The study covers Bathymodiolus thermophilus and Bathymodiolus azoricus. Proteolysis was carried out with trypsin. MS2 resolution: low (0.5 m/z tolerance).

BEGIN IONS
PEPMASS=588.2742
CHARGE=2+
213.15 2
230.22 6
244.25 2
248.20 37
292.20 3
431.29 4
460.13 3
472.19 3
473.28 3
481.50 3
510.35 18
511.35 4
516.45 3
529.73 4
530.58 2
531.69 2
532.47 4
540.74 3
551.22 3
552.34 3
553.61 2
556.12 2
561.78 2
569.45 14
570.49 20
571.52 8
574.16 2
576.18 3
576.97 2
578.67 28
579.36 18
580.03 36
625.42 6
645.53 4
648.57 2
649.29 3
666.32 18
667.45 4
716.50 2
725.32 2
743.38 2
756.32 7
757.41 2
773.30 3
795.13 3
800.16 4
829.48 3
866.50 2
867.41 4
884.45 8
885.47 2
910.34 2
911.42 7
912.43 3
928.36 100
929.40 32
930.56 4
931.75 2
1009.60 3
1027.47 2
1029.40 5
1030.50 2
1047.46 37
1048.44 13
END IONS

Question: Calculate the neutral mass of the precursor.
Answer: Using (m/z − 1.00728) × 2, the mass is 1174.534 Da.

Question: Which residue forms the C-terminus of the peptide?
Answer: Lysine (K).

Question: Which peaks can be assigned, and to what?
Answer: 248.20 (y2+ +TK), 510.35 (y4+ +FD), 625.42 (y5+ +D), 756.32 (y6+ +M), 884.45 (y7+ +Q), 1047.46 (y8+ +Y), 292.20 (b2+ +KY), 551.22 (b4+ +QM), 666.32 (b5+ +D), 928.36 (b7+ +FD), 230.22 (y2-H2O+), 867.41 (y7-NH3+), 649.29 (b5-NH3+), 910.34 (b7-H2O+), 911.42 (b7-NH3+), 579.36 (prec-H2O++), 511.35 (y4+ 13C), 667.45 (b5+ 13C), 757.41 (y6+ 13C), 885.47 (y7+ 13C), 912.43 (b7-NH3+ 13C), 929.40 (b7+ 13C), 1048.44 (y8+ 13C)

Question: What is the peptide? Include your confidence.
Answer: KYQMDFDTK - near certain, 99%